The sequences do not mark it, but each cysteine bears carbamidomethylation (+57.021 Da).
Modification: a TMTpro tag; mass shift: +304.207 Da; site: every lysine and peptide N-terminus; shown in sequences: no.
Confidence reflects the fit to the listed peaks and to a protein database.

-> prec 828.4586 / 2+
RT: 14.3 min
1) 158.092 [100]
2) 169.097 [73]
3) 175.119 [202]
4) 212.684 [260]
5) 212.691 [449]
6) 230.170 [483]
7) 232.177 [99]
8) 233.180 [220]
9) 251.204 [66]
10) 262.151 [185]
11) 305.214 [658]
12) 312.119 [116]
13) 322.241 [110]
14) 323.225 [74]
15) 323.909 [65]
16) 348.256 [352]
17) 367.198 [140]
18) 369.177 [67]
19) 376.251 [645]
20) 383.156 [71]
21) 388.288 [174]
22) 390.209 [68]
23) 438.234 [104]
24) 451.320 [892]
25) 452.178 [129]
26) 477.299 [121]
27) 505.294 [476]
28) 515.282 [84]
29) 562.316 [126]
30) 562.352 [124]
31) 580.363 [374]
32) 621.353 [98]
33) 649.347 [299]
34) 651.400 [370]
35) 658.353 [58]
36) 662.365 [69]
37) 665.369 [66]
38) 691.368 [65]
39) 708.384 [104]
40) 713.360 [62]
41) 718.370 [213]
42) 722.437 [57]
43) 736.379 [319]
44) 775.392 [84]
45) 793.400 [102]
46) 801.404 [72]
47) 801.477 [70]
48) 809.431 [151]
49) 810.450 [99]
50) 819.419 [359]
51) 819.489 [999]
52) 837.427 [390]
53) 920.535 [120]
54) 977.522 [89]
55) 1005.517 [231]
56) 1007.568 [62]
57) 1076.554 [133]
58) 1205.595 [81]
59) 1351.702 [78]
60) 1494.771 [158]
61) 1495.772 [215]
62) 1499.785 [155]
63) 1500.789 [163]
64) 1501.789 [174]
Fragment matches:
451.320	y1 +K
580.363	y2 +E
651.400	y3 +A
722.437	y4 +A
819.489	y5 +P
920.535	y6 +T
1007.568	y7 +S
376.251	b1 +A
505.294	b2 +E
562.316	b3 +G
649.347	b4 +S
736.379	b5 +S
837.427	b6 +T
1005.517	b8 +PA
1076.554	b9 +A
1205.595	b10 +E
562.352	y2-H2O
801.477	y5-H2O
718.370	b5-H2O
819.419	b6-H2O
348.256	a1
477.299	a2
621.353	a4
708.384	a5
809.431	a6
977.522	a8
169.097	int(PA)
369.177	int(PAAE)
305.214	cleaved tag
Best hit: AEGSSTPAAEK
Match confidence: 0.99
Competing matches: none found
Theoretical neutral mass: 1654.9023 Da | Error: +0.2 ppm | Explained intensity: 63% | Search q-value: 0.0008 | Observed mass: 1654.903 Da

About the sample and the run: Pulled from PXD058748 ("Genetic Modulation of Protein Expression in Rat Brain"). This sample is of Rattus norvegicus origin. The sample: material: whole brain. Digestion was done with trypsin. Instrument: Orbitrap Fusion; fragmentation: HCD.